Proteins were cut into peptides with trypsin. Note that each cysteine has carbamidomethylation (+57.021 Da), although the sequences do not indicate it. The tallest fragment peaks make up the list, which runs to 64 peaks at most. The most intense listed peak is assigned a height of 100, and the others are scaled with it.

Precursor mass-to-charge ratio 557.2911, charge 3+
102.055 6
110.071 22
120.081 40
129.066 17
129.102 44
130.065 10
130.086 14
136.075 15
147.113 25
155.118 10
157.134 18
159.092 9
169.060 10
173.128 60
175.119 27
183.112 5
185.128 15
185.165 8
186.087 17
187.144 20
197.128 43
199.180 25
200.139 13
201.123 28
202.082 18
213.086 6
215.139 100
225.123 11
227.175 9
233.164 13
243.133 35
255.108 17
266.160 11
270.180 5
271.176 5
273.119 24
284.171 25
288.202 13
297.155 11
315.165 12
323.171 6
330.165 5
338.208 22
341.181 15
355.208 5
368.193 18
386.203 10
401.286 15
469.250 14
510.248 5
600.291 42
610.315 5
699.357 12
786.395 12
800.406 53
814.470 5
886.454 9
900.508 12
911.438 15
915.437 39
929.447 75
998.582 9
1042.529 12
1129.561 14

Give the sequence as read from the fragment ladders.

The precursor m/z of 557.2911 at charge 3+ translates to a neutral mass of 1668.851 Da.

y series, read from the C-terminus, starting from water plus a proton (19.018):
y1 147.113: +128.095 = K
y2 284.171: +137.058 = H
y3 355.208: +71.037 = A
y4 469.250: +114.042 = N
y5 600.291: +131.041 = M
y6 699.357: +99.066 = V
y7 800.406: +101.049 = T
y8 929.447: +129.041 = E
y9 1042.529: +113.082 = L/I
y10 1129.561: +87.032 = S
The whole peptide (MH+) lies 540.30 above the last y ion, matching an unresolved gap

Reading, N- to C-terminus: {540.30}SLETVMNAHK (unresolved stretches are given as masses). L = Leu or Ile.

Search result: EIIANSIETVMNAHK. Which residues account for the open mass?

540.30 Da is EIIAN, whose residues add up to 540.291.
The peptide's calculated mass is 1668.851 Da.

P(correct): 0.99
Fragment annotation:
  215.139 a2
  929.447 y8
  173.128 internal SI-CO
  800.406 y7
  129.102 y1-H2O
  600.291 y5
  243.133 b2
  201.123 internal SI
  147.113 y1
  199.180 internal II-CO
  284.171 y2
  273.119 internal ANS
  338.208 b3-H2O
  110.071 imm. H
  202.082 internal NS
  157.134 internal IA-CO
  186.087 internal AN
  255.108 internal ANS-H2O
  185.128 internal IA
  911.438 y8-H2O
  469.250 y4
  130.086 y1-NH3
  1129.561 y10
  699.357 y6
  315.165 internal NSI
  1042.529 y9
  297.155 internal NSI-H2O
  225.123 b2-H2O
  266.160 y2-H2O
  386.203 internal IANS
  227.175 internal II
  102.055 a1
  610.315 b6-H2O
  355.208 y3
  183.112 internal SI-H2O
  330.165 internal SIE